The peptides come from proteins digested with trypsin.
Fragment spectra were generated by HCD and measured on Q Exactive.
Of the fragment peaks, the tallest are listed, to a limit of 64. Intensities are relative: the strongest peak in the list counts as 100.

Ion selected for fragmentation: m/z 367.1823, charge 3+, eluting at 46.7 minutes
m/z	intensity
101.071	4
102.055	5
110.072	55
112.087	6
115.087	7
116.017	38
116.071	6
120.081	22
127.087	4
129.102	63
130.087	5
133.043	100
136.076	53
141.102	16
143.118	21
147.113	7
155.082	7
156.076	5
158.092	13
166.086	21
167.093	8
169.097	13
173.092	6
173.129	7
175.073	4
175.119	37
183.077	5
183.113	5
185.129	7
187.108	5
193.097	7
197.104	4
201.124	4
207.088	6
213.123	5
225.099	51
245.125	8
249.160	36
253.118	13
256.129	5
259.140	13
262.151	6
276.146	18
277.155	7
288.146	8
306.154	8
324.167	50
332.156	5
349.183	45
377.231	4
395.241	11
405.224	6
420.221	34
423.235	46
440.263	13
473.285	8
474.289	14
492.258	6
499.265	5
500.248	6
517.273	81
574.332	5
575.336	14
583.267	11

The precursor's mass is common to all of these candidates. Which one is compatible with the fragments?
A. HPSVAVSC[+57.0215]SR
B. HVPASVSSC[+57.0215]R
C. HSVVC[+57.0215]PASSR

(C)
Matched b and y fragment ions: 3 for A, 3 for B and 10 for C.

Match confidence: 0.99
Peak labels:
133.04,imm C(cam)
517.27,y5
110.07,imm H
225.10,b2
324.17,b3
423.24,b4
349.18,y3
175.12,y1
420.22,y4
141.10,internal PA-CO
158.09,y1-NH3
259.14,y5²⁺
169.10,internal PA
395.24,a4
583.27,b5
306.15,b3-H2O
245.13,y2-NH3
262.15,y2
207.09,b2-H2O
112.09,imm R-NH3
405.22,b4-H2O
500.25,y5-NH3
187.11,internal SV
499.27,y5-H2O
332.16,y3-NH3
256.13,internal PAS
197.10,a2
175.07,internal SS